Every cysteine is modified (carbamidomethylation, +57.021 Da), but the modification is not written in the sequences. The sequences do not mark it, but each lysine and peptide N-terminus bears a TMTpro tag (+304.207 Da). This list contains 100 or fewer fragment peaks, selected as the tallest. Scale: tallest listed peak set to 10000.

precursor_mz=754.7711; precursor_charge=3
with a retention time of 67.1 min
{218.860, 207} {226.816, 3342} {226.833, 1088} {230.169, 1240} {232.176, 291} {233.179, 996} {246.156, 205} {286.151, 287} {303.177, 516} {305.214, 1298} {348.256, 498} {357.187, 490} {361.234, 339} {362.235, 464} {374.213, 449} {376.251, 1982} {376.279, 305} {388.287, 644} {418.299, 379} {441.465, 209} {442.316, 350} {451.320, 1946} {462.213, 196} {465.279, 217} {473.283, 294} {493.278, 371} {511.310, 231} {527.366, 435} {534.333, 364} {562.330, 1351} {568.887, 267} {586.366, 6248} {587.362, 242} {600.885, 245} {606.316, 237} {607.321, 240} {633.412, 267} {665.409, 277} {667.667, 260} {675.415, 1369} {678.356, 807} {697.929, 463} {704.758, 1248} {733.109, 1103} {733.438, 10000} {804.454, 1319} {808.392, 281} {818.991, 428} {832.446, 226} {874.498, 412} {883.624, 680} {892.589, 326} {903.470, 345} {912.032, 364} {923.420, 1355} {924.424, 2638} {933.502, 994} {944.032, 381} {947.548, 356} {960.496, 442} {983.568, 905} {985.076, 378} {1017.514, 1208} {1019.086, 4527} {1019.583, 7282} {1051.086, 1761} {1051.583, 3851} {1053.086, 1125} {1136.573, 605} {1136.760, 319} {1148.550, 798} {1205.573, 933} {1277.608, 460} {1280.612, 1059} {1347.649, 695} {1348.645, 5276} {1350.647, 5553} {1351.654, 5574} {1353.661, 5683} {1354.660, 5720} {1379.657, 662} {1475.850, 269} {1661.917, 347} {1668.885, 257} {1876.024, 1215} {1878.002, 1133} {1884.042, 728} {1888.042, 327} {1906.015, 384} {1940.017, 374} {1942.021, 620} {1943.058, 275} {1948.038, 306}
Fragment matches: [(451.320, "y1+"), (883.624, "y2+"), (442.316, "y2++"), (527.366, "y4++"), (600.885, "y5++"), (665.409, "y6++"), (944.032, "y10++"), (376.251, "b1+"), (562.330, "b2+"), (675.415, "b3+"), (804.454, "b4+"), (933.502, "b5+"), (1136.760, "y5-CH4SO+"), (568.887, "y5-CH4SO++"), (633.412, "y6-CH4SO++"), (912.032, "y10-CH4SO++"), (348.256, "a1+"), (534.333, "a2+"), (733.438, "parent-CH4SO+++"), (305.214, "tag ion")]
Possible peptides:
1) AWLEEEM(ox)GIKK [fairly high, 90%]
Molecular formula: C84[13C]21H171N17[15N]6O28S
Calculated mass: 2261.2911 Da
Precursor mass error: +0.2 ppm
Precursor neutral mass: 2261.291 Da
Likely interfering peptide: GMGGAMDLVAGAR [z=2] - y2+ 246.156, y3+ 303.177, y4+ 374.213, y5+ 473.283, b2+ 493.278, y6+ 586.366, b4+ 607.321, b5+ 678.356, y9+ 903.470, b7+ 924.424, y10+ 960.496, y11+ 1017.514, b9+ 1136.573, y12+ 1148.550

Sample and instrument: Proteolytic enzyme: trypsin. The spectra were recorded on Orbitrap Fusion Lumos.